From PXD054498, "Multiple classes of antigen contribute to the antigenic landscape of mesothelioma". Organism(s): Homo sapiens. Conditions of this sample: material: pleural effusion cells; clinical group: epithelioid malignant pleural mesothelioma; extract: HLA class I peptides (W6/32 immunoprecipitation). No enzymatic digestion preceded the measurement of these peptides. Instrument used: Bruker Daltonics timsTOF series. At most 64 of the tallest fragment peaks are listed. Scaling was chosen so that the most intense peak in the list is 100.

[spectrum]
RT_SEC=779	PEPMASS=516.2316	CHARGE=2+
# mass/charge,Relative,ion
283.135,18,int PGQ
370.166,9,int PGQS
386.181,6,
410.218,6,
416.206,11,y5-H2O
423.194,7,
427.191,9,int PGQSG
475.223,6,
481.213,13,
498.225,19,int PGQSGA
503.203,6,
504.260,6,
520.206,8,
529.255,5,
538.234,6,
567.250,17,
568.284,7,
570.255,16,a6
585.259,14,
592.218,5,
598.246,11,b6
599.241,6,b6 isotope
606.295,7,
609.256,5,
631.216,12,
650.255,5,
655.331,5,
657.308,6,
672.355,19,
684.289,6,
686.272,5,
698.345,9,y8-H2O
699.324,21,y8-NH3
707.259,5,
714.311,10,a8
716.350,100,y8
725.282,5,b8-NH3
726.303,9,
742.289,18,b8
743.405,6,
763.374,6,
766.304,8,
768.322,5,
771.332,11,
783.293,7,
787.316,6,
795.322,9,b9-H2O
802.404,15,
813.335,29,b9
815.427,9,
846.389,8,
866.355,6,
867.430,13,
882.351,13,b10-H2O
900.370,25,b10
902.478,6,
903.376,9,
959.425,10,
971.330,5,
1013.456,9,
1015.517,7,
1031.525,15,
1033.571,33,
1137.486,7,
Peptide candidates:
  GEEPGQSGASL (confidence 0.99)
Mods: none; Explained intensity: 46%; Protein match: Protein mono-ADP-ribosyltransferase PARP10 (PARP10, Q53GL7); Protein's organism: Homo sapiens; Residues the ladder does not order: G1-E3, P4-Q6, S7-G8